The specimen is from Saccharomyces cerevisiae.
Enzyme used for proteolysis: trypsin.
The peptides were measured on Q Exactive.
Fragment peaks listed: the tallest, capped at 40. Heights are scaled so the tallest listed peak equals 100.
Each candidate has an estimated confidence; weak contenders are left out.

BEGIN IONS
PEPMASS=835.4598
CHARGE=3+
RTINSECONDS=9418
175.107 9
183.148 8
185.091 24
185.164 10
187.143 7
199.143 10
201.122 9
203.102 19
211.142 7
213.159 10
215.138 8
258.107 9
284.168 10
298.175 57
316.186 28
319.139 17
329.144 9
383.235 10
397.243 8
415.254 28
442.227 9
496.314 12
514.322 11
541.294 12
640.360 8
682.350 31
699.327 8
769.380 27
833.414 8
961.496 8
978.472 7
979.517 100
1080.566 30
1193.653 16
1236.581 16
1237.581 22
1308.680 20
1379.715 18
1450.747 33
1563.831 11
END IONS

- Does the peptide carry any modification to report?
  No modification to report.

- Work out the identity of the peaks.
  a2	175.107
internal PI-CO	183.148
b2-H2O	185.091
internal IV-CO	185.164
internal TI-CO	187.143
internal VV	199.143
internal IS	201.122
b2	203.102
internal PI	211.142
internal IV	213.159
internal TI	215.138
internal AEG	258.107
y2	284.168
b3-H2O	298.175
b3	316.186
internal AEGA	329.144
y3	383.235
b4-H2O	397.243
b4	415.254
b5-H2O	496.314
b5	514.322
y6	682.350
y7	769.380
y9	979.517
y10	1080.566
y11	1193.653
y12	1308.680
y13	1379.715
y14	1450.747
y15	1563.831

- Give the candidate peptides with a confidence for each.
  {"TTIVVVAEGAIAADLTPISPSDVHK": "almost certain"}

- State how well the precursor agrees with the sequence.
  The theoretical m/z is 835.4584, which gives an error of +1.7 ppm.

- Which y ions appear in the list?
  y2, y3, y6, y7, y9, y10, y11, y12, y13, y14 and y15.

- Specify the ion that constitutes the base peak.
  Peak m/z 979.517 -> y9: the last 9 residues (PISPSDVHK), charge 1+.